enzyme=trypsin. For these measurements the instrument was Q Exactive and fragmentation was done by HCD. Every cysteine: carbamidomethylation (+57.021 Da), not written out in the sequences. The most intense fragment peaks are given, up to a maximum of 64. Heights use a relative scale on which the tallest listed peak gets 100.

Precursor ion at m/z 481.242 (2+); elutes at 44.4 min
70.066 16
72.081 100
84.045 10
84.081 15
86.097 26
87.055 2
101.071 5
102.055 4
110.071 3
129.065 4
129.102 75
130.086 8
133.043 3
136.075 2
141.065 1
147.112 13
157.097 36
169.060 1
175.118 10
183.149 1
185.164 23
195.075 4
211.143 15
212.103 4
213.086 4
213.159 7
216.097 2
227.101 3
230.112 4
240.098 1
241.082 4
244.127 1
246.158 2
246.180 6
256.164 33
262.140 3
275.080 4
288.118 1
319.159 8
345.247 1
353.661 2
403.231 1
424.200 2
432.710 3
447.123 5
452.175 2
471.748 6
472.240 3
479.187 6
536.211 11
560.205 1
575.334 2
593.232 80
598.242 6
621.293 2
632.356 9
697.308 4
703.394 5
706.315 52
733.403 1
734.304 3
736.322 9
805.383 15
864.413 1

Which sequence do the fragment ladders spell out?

Since the precursor at m/z 481.242 has charge 2+, its neutral mass is 960.469 Da.

y series, read from the C-terminus, starting from water plus a proton (19.018):
y1 147.112: +128.094 = K
y2 262.140: +115.028 = D
y3 319.159: +57.019 = G
y4 479.187: +160.028 = C(+57.02)
y5 536.211: +57.024 = G
y6 593.232: +57.021 = G
y7 706.315: +113.083 = L/I
y8 805.383: +99.068 = V
Spacing between the final y ion and MH+: 156.09 = a gap that may be R, or G + V (this step gives no order)

b-ion series, N-terminus onward, starting at 1.007 (a proton):
b? 157.097: +156.090 = a gap that may be R, or G + V (this step gives no order)
b? 256.164: +99.067 = V

So far the sequence reads [156.090]VLGGCGDK, with masses in place of the unread parts. Mass does not tell L from I, so L stands for either.

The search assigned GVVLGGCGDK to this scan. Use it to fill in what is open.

GV weighs 156.090, for the gap of 156.090.
The peptide's calculated mass is 960.470 Da.

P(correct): 0.99
Annotation: 72.08 = V immonium | 84.08 = K-NH3 immonium | 86.10 = L/I immonium | 129.10 = a2+ | 130.09 = y1-NH3+ | 133.04 = C(cam) immonium | 147.11 = y1+ | 157.10 = b2+ | 185.16 = internal VL-CO | 213.16 = internal VL | 244.13 = y2-H2O+ | 256.16 = b3+ | 262.14 = y2+ | 275.08 = internal GGC | 288.12 = y6-H2O++ | 319.16 = y3+ | 353.66 = y7++ | 479.19 = y4+ | 536.21 = y5+ | 593.23 = y6+ | 706.32 = y7+ | 805.38 = y8+